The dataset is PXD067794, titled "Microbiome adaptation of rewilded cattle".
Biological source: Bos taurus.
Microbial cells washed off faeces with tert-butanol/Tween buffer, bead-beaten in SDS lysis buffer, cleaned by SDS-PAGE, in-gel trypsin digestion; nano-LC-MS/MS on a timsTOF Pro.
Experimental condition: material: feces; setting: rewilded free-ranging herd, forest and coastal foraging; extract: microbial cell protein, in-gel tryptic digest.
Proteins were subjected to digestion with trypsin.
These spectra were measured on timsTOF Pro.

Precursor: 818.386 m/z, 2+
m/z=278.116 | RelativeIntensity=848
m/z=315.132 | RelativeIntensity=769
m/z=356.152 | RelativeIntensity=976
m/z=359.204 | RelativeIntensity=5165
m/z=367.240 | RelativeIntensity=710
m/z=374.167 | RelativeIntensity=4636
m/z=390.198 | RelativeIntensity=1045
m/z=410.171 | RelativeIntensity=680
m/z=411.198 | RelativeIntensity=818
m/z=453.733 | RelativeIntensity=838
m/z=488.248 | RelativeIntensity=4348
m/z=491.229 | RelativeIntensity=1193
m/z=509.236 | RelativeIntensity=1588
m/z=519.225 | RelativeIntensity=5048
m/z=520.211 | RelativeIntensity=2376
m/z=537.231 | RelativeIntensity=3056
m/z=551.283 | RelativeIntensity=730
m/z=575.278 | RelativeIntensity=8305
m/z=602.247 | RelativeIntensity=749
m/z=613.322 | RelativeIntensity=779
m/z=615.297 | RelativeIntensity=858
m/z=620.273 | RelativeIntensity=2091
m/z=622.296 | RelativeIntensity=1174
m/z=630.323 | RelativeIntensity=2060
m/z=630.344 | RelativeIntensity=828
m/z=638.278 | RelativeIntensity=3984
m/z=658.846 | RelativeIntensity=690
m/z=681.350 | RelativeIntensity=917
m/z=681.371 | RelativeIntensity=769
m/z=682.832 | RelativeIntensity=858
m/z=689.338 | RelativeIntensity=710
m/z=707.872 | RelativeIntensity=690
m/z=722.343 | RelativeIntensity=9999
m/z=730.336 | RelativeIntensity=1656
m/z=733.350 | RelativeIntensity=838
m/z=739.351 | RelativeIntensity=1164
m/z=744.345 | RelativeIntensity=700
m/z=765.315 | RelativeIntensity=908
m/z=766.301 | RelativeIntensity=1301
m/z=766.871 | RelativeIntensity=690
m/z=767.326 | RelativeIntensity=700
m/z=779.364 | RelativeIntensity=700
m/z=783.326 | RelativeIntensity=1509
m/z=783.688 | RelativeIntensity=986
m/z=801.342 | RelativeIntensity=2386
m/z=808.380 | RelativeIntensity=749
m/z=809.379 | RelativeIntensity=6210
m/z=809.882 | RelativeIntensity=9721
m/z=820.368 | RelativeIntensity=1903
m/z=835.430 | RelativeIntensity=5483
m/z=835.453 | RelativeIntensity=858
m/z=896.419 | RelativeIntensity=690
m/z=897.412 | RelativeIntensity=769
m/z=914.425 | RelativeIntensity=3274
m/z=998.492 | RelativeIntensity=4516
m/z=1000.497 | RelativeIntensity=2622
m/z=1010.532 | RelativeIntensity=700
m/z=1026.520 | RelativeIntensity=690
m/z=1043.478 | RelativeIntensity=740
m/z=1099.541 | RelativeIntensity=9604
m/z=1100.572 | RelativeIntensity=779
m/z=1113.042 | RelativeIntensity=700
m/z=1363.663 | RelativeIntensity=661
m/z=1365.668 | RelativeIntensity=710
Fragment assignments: y6 at 722.34; prec-H2O 2+ isotope at 809.88; y9 at 1099.54; y5 at 575.28; prec-H2O 2+ at 809.38; y7 at 835.43; y3 at 359.20; b5-H2O at 519.23; b4 at 374.17; y8 at 998.49; y4 at 488.25; b6 at 638.28; b8 at 914.43; b5 at 537.23; b7 at 801.34; b6-H2O at 620.27; a5 at 509.24; b7-H2O at 783.33; y12 2+ at 739.35; b4-H2O at 356.15; b9-H2O at 1043.48; b8-H2O at 896.42; y11 at 1363.66
Likeliest peptide: SANTYTYLFSQ(+0.98)PSR
Match probability: 0.99
Share of listed intensity explained: 70%
Cleavages seen: 10 of 13
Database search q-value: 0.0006
Source protein: Bile salt-activated lipase (CEL, P30122)
Species: Bos taurus
Residues the ladder does not order: S1-A2, P12-R14